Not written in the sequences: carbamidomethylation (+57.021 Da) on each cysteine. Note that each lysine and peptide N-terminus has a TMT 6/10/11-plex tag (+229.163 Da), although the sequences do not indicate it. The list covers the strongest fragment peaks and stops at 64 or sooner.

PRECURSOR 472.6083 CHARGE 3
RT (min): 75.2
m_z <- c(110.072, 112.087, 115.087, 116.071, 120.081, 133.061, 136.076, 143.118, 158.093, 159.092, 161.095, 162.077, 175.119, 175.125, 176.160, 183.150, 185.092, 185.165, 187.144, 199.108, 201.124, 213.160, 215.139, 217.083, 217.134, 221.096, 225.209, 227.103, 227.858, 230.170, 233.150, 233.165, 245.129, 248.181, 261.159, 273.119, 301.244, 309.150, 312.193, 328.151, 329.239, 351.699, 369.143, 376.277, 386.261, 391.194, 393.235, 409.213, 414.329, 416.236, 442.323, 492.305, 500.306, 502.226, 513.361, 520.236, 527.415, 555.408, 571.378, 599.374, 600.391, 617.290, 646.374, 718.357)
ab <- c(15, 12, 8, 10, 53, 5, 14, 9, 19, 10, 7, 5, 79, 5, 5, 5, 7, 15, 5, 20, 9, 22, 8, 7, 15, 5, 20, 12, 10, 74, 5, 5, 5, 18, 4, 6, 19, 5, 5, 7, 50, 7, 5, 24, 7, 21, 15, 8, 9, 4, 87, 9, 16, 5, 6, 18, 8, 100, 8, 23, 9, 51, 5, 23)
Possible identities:
1) VILPFPETDR	0.99
Monoisotopic mass: 1414.8023 Da
Intensity explained: 63%
Cleavages seen: 7 of 9
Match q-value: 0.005
Protein match: RH49330p (Sccpdh2, Q9VG81)
Species: Drosophila melanogaster
Order not fixed by the main ion series: P4-F5, T8-D9
Assignments: 112.087 R-NH3 immonium, 120.081 F immonium, 158.093 y1-NH3, 175.119 y1, 199.108 internal-PE-CO, 217.083 internal-TD, 217.134 internal-PF-CO, 227.103 internal-PE, 230.170 intact tag, 245.129 internal-PF, 273.119 y2-NH3, 301.244 a1, 309.150 y5^2+, 328.151 internal-PET, 329.239 b1, 391.194 y3, 414.329 a2, 442.323 b2, 502.226 y4-H2O, 520.236 y4, 527.415 a3, 555.408 b3, 617.290 y5

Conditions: The sample comes from Drosophila melanogaster. Experimental condition: extract: iPOND streptavidin pull-down of EdU-labelled nascent chromatin; multiplexed conditions: EdU pulse and thymidine chase replicates. The sample was digested using trypsin. Tandem mass spectra were obtained by HCD.